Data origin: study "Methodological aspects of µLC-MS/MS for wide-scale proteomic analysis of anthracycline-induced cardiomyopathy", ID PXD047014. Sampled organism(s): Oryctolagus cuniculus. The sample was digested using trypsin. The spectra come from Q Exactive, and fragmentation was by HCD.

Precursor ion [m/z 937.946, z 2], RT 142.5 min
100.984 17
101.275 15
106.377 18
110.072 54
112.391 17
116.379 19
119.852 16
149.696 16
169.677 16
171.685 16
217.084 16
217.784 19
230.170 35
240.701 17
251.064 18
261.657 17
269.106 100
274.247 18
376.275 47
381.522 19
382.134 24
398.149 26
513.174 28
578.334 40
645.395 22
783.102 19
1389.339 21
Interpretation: MHEDINEEWISDK(tmt)
Confidence in the match: 0.85
Modifications: a TMT 6/10/11-plex tag on K13; Elemental formula: C78[13C]4H124N19[15N]O28S; Calculated monoisotopic mass: 1873.8719 Da; Explained intensity: 51%; Observed mass: 1873.877 Da
Annotated peaks:
- 376.275: y1
- 578.334: y3
- 269.106: b2
- 398.149: b3
- 513.174: b4
- 382.134: internal HED
- 110.072: imm. H
- 230.170: tag ion